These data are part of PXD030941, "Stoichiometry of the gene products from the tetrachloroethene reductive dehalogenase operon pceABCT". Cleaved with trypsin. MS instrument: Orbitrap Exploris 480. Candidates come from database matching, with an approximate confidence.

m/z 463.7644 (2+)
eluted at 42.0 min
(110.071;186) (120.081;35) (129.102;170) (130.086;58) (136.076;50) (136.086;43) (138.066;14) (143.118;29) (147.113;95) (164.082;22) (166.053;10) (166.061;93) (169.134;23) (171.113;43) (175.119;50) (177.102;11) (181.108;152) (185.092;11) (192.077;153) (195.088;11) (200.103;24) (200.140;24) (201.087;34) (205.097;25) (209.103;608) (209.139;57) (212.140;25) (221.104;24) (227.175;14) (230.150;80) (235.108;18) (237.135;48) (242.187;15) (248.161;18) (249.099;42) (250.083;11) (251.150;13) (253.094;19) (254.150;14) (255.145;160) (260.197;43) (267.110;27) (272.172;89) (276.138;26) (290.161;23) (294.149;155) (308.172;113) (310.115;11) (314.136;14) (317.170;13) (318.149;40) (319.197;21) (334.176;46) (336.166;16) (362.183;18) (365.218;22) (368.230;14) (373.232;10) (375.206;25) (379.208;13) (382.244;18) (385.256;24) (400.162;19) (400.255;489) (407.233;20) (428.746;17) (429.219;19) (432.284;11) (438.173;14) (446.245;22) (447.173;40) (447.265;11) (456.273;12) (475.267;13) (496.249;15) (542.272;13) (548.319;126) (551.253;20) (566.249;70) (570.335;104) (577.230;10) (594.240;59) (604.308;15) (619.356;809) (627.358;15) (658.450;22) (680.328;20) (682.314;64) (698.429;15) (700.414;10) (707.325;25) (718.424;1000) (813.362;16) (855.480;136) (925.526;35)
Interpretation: AHVAYIPR
Match confidence: near certain, 99%
Chemical formula: C43H67N13O10; Monoisotopic mass: 925.5134 Da; Share of listed intensity explained: 58%; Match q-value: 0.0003; Observed mass: 925.514 Da
Labelled peaks: {"y(1)+": 175.12, "y(2)+": 272.17, "y(3)+": 385.26, "y(4)+": 548.32, "y(5)+": 619.36, "y(6)+": 718.42, "y(7)+": 855.48, "b(2)+": 209.10, "b(3)+": 308.17, "b(4)+": 379.21, "b(5)+": 542.27, "y(2)-NH3+": 255.15, "y(3)-NH3+": 368.23, "b(3)-H2O+": 290.16, "a(2)+": 181.11, "internal VA-CO": 143.12, "internal VA": 171.11, "internal HV-CO": 209.14, "internal AY": 235.11, "internal HV": 237.14, "internal VAY": 334.18, "imm H": 110.07, "imm Y": 136.08}